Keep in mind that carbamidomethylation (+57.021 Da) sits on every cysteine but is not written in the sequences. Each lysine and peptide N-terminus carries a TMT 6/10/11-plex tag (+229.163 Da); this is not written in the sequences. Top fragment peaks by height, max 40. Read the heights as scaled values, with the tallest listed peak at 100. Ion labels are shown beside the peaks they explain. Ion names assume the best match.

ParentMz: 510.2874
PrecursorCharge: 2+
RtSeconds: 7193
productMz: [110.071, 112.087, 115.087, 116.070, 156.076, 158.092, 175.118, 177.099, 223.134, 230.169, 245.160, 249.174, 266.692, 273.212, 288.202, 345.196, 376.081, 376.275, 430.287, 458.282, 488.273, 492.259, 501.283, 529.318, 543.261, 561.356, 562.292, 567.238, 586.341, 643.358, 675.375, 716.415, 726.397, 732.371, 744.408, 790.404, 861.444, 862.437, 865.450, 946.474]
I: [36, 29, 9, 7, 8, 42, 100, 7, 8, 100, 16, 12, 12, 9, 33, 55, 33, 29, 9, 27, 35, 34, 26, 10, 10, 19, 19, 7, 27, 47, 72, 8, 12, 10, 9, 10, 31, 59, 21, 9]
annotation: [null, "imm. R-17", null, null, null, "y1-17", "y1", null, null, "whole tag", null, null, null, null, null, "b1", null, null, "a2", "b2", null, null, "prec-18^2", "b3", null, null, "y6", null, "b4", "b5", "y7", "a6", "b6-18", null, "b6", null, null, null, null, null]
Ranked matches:
1) DLAGGTTR: 99%
Modified residues: only the fixed ones | Chemical formula: C39[13C]4H75N12[15N]O15 | Calculated monoisotopic mass: 1018.5610 Da | Precursor mass error: -0.8 ppm | Share of listed intensity explained: 56% | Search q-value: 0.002 | Protein: Flagellar associated protein (CHLRE_03g199500v5, A0A2K3DZI2) | Location: 307-314 | Precursor neutral mass: 1018.560 Da | Stretches of unproven order: none

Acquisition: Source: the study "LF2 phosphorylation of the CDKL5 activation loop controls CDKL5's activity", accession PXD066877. Sample species: Chlamydomonas reinhardtii. Experimental condition: method: TMT 6-plex, Q Exactive Plus. The sample was digested using trypsin. Tandem mass spectra were obtained by HCD.